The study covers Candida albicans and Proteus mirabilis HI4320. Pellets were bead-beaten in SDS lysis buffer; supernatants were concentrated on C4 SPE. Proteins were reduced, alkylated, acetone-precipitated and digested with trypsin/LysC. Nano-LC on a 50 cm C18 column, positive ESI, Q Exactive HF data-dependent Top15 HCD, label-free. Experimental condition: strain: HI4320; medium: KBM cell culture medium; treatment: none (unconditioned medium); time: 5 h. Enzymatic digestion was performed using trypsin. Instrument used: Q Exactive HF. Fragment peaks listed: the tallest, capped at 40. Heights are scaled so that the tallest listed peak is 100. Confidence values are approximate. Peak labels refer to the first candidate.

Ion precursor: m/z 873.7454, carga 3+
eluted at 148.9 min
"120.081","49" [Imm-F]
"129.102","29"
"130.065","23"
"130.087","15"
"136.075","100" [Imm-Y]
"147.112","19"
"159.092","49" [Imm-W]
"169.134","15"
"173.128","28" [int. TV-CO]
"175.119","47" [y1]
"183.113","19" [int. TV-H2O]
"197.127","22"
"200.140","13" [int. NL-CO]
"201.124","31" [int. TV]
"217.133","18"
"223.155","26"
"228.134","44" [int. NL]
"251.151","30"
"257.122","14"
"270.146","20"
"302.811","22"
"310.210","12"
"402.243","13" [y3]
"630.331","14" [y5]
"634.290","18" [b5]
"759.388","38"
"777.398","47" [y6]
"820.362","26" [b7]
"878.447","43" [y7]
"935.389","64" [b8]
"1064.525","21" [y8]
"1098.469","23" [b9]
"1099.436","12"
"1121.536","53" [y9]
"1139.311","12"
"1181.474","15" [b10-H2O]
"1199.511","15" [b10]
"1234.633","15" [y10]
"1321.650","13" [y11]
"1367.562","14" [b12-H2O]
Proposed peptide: RESFNADDYTVSLGWTFNNLNR, firm, 99%
Mods: none; Explained intensity: 70%; Backbone bonds with an ion: 14 of 21; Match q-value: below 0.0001; Residues the ladder does not order: R1-N5, A6-D7, L20-N21